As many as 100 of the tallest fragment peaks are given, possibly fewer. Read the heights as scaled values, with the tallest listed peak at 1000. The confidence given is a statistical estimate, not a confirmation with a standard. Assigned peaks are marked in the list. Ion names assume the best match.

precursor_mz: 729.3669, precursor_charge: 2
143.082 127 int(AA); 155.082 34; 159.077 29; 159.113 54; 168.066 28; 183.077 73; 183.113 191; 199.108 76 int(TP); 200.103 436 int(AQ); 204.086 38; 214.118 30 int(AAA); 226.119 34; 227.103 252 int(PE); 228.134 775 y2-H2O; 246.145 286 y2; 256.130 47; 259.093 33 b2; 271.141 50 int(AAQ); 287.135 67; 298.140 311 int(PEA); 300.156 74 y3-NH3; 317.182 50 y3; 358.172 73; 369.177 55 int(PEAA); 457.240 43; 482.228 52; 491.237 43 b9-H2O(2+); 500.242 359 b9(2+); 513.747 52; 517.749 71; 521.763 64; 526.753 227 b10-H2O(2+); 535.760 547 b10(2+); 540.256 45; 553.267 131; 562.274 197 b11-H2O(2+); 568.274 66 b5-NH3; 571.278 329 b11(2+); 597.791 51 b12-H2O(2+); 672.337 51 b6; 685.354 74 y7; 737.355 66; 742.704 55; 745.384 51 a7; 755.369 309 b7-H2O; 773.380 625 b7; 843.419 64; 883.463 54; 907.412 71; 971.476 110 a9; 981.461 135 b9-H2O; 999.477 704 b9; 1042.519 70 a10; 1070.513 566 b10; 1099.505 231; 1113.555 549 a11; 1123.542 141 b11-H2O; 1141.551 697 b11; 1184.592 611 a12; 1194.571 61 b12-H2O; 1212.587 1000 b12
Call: EELRGSTPEAAAQV - high
Mods: none
Theoretical neutral mass: 1456.7158 Da
Mass error: +2.4 ppm
Intensity explained: 86%
Cleavages seen: 7 of 13
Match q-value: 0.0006
Source protein: Elongation factor 1-gamma (Eef1g, Q9D8N0)
Location: 82-95
Taxon: Mus musculus
Measured neutral mass: 1456.719 Da

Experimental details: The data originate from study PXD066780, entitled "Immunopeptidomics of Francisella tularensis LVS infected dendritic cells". The workflow contained no protease digestion step. The instrument in this experiment was Q Exactive.